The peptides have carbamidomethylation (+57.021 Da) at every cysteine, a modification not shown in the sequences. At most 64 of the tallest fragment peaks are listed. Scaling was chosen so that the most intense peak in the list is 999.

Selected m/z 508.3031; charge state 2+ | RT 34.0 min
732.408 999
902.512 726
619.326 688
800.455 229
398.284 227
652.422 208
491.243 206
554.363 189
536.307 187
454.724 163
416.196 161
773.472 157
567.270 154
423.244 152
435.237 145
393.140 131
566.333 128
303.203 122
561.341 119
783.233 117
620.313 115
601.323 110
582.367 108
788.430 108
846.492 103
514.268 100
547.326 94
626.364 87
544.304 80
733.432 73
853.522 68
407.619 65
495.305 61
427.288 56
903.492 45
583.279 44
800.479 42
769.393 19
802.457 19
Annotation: y3 +VGK at 303.203 | y6 +NAM at 619.326 | y7 +L at 732.408 | y8^2+ +L at 423.244 | y9 +G at 902.512 | b6 at 582.367 | a6 at 554.363 | int(NAMV) at 416.196
ID: LGLLNAMVGK
How sure: very high, 99%
Runners-up: none found
Mods: none
Chemical formula: C45H82N12O12S
Precursor error: +2.0 ppm
Bond coverage: 6 of 9
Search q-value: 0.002
Precursor neutral mass: 1014.592 Da
Order not shown by the fragments: N5-A6, V8-K10

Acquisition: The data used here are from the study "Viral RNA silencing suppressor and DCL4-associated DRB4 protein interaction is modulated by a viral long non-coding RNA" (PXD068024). Species: Nicotiana benthamiana. Sample details: material: leaf; treatment: TurboID-EYFP-p14 (bait); extract: streptavidin enrichment of biotinylated proteins; dose: 200 µM biotin; time: 40 h post-infiltration plus 6 h biotin; method: timsTOF Pro 2, DDA. Enzyme used for proteolysis: trypsin.